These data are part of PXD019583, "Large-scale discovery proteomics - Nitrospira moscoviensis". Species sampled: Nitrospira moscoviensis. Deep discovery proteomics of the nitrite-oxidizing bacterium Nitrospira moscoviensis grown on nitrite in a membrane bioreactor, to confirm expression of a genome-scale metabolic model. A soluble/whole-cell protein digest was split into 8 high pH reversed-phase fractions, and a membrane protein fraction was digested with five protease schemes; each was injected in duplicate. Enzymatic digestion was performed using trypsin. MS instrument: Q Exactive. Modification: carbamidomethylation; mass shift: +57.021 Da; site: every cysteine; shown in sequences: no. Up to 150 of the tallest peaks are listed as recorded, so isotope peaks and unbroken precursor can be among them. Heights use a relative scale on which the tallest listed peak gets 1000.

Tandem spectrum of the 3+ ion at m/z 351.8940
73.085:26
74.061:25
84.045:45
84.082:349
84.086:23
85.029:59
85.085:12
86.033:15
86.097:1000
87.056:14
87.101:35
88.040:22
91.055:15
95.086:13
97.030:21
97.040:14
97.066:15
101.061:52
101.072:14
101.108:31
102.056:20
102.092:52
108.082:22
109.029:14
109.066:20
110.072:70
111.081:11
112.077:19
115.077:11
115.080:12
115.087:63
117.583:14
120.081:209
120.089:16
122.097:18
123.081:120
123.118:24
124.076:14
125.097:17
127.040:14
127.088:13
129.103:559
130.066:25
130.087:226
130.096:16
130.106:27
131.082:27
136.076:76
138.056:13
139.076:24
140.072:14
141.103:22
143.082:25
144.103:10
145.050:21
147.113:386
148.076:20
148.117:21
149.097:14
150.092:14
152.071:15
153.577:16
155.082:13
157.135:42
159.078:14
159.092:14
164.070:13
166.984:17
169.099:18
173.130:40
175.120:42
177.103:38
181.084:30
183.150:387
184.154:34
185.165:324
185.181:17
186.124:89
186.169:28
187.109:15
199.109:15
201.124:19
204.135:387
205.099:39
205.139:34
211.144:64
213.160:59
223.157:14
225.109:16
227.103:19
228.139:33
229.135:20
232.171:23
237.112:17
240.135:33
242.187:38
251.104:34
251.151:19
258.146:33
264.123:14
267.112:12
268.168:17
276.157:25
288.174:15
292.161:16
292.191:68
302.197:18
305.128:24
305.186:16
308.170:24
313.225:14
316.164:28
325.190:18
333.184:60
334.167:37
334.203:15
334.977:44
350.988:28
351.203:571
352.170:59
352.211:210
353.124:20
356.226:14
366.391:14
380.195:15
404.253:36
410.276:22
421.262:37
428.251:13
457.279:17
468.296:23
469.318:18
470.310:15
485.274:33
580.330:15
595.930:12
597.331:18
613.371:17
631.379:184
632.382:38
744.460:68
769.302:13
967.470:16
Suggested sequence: VLPIGGLKEK (confidence 99%)
Elemental formula: C49H88N12O13; Calculated mass: 1052.6594 Da; Precursor mass error: +0.7 ppm; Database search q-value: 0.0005; Organism: Nitrospira moscoviensis
Fragment matches: 74.061 y1++, 84.045 imm(E-H2O), 84.082 imm(K-NH3), 85.085 imm(K-NH3) 13C, 86.097 imm(L/I), 87.101 imm(L/I) 13C, 101.108 imm(K), 102.056 imm(E), 129.103 y1-H2O+, 130.066 y2-NH3++, 130.087 y1-NH3+, 147.113 y1+, 148.117 y1+ 13C, 185.165 a2+, 186.169 a2+ 13C, 213.160 b2+, 258.146 y2-H2O+, 268.168 PIG internal, 276.157 y2+, 325.190 PIGG internal, 404.253 y3+, 421.262 y8++, 428.251 GLKE internal, 613.371 y6-H2O+, 631.379 y6+, 632.382 y6+ 13C, 744.460 y7+